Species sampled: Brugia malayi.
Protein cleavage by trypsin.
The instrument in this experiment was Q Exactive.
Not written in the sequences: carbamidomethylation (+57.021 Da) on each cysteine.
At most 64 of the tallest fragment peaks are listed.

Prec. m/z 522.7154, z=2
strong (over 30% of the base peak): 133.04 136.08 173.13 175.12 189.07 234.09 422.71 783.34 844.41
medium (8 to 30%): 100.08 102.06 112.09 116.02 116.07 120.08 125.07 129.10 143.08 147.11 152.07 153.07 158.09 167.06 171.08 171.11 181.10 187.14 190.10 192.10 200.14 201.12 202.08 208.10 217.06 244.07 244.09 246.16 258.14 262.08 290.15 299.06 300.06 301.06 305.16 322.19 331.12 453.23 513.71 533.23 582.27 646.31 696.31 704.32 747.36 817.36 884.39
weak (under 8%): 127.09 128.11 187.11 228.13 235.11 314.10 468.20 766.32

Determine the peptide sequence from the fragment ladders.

For precursor m/z 522.7154 and charge 2+: neutral mass 1043.416 Da.

Beginning at water plus a proton (19.018), read the y ions from the C-terminus:
y1 175.12: +156.10 = R
y2 322.19: +147.07 = F
y3 453.23: +131.04 = M
y4 582.27: +129.04 = E
y5 696.31: +114.04 = N
y6 783.34: +87.03 = S
y7 884.39: +101.05 = T
Intact peptide (MH+) less the final y ion: 160.03 = C(+57.02)

Calculated mass 1043.416 Da; matched peptide CTSNEMFR.

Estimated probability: 0.99
Assigned peaks: 102.06 = imm E; 112.09 = imm R-NH3; 120.08 = imm F; 133.04 = a1; 158.09 = y1-NH3; 175.12 = y1; 234.09 = a2; 244.07 = b2-H2O; 262.08 = b2; 305.16 = y2-NH3; 322.19 = y2; 331.12 = internal SNE; 453.23 = y3; 513.71 = p-H2O^2; 582.27 = y4; 696.31 = y5; 766.32 = y6-NH3; 783.34 = y6; 884.39 = y7